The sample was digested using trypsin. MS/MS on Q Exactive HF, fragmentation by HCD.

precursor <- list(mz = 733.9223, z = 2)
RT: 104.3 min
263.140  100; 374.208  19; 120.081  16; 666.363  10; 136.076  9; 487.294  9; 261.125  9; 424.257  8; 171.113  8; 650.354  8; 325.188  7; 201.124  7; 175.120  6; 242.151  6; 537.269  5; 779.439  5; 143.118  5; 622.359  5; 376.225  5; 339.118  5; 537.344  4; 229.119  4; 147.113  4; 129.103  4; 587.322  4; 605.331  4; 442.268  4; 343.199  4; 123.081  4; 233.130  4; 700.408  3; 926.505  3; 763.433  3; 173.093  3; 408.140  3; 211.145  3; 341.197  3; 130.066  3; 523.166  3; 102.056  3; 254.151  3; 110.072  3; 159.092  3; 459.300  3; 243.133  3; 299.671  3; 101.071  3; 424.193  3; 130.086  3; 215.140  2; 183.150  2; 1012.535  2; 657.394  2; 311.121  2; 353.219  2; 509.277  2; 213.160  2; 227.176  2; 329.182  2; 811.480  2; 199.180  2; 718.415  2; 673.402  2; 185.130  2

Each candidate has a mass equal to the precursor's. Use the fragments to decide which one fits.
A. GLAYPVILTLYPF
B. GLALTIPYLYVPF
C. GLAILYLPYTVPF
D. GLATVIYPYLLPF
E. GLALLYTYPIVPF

Best fit: D
Count of matched b and y ions: 3 for A, 3 for B, 3 for C, 7 for D and 3 for E.

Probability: 98%
Ion assignments: 263.140 (y2+), 374.208 (internal-IYP), 120.081 (Imm-F), 136.076 (Imm-Y), 487.294 (internal-PYLL), 261.125 (internal-YP), 424.257 (b5-H2O+), 171.113 (b2+), 325.188 (b4-H2O+), 201.124 (internal-TV), 242.151 (b3+), 537.269 (internal-IYPY), 143.118 (a2+), 376.225 (y3+), 537.344 (b6-H2O+), 442.268 (b5+), 343.199 (b4+), 233.130 (internal-YP-CO), 700.408 (b7-H2O+), 173.093 (internal-AT), 211.145 (internal-LP), 183.150 (internal-LP-CO), 213.160 (internal-VI), 227.176 (internal-LL), 199.180 (internal-LL-CO), 718.415 (b7+), 185.130 (internal-LA)